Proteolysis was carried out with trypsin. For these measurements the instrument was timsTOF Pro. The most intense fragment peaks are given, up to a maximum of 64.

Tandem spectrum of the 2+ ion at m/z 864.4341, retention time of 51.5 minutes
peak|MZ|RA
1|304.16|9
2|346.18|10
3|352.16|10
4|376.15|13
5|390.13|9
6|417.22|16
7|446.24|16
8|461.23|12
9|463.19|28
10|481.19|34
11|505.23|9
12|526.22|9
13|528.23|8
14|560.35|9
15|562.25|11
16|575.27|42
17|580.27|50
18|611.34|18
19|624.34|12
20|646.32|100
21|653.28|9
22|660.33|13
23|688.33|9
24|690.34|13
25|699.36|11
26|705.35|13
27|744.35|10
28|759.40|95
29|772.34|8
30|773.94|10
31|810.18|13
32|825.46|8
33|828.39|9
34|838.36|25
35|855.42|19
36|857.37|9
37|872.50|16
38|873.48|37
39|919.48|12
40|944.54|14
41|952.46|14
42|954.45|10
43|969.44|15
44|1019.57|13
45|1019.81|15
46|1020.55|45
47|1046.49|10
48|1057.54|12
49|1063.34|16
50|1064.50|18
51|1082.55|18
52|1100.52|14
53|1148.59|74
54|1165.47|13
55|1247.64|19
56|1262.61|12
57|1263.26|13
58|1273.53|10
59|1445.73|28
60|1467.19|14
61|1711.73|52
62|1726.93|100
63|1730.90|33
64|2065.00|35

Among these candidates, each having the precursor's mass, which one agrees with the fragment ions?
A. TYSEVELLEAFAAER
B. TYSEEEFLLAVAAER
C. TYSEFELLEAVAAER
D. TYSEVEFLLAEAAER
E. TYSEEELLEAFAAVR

Option: D; peptide: TYSEVEFLLAEAAER.

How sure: almost certain, 99%
Annotated peaks:
y2: 304.16
b3: 352.16
y4: 446.24
b4: 481.19
internal EVEF: 505.23
b5-H2O: 562.25
y5: 575.27
b5: 580.27
y11²⁺: 624.34
y6: 646.32
y7: 759.40
b7-H2O: 838.36
precursor-H2O²⁺: 855.42
b8: 969.44
y9: 1019.57
b9: 1082.55
y10: 1148.59
y11: 1247.64
y13-H2O: 1445.73